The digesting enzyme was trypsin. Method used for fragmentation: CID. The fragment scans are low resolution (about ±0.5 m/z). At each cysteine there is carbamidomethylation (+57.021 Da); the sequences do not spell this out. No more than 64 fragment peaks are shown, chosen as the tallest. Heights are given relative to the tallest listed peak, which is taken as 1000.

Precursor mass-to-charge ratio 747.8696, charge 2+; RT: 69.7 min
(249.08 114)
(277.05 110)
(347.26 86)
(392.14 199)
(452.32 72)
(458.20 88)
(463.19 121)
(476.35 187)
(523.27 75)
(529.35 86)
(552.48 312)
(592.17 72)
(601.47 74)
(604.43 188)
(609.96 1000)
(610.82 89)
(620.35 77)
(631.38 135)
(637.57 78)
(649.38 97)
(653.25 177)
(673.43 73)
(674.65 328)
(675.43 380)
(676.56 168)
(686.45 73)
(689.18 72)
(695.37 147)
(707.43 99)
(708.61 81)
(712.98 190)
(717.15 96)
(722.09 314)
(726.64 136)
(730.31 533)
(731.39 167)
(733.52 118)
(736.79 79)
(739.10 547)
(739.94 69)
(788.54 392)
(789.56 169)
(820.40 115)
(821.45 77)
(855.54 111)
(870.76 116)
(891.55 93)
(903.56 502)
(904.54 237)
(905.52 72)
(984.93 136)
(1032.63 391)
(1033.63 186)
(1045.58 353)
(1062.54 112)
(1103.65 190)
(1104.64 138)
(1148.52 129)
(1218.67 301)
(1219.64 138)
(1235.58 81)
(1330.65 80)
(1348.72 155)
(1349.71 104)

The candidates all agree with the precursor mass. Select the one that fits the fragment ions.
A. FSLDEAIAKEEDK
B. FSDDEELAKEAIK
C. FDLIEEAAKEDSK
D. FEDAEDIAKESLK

Choice D (FEDAEDIAKESLK).

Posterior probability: 0.99
Fragment annotation:
a2	249.08
b2	277.05
y3	347.26
b3	392.14
y8^2	452.32
b4	463.19
y4	476.35
y10^2	552.48
b5	592.17
y5	604.43
y11^2	609.96
y12^2	674.65
y6	675.43
y6+i	676.56
b6-H2O	689.18
b6	707.43
precursor-H2O^2	739.10
y7	788.54
y7+i	789.56
b7	820.40
b7+i	821.45
b8	891.55
y8	903.56
y8+i	904.54
y9	1032.63
y9+i	1033.63
y10	1103.65
y10+i	1104.64
b10	1148.52
y11	1218.67
y11+i	1219.64
b11	1235.58
b12	1348.72
b12+i	1349.71